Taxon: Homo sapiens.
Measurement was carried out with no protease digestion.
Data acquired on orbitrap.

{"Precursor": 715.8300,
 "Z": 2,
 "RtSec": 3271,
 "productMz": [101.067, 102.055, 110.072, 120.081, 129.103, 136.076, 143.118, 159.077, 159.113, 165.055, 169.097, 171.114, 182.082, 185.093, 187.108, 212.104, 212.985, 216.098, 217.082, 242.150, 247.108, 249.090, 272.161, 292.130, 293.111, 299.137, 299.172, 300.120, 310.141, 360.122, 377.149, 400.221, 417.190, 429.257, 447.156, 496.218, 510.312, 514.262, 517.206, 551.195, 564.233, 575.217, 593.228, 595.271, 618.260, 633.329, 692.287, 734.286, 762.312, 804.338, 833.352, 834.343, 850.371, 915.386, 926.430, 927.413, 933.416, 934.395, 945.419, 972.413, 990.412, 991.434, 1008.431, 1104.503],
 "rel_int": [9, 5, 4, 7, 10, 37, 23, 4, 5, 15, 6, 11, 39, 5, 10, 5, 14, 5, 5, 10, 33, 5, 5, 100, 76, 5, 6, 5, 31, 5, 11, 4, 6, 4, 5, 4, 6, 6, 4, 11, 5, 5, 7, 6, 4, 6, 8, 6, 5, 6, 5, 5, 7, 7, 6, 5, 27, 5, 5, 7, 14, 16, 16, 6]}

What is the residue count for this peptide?
Its length is 13 residues.

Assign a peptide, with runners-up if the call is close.
1. VSETM(+15.99)QSATGIQY (99%)

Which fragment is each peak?
immonium E (102.055) | immonium Y (136.076) | internal-GI-28 (143.118) | internal-SA (159.077) | a2 (159.113) | b2-18 (169.097) | internal-GI (171.114) | y1 (182.082) | b2 (187.108) | internal-QS (216.098) | internal-SE (217.082) | internal-IQ (242.150) | internal-TM(+15.99) (249.090) | internal-TGI (272.161) | y2-18 (292.130) | y2-17 (293.111) | internal-GIQ (299.172) | y2 (310.141) | internal-TM(+15.99)Q (377.149) | internal-TGIQ (400.221) | b5 (564.233) | b6 (692.287) | b8 (850.371) | b9-17 (934.395) | b10-18 (990.412) | b10 (1008.431) | b11-17 (1104.503)

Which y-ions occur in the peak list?
y1 and y2.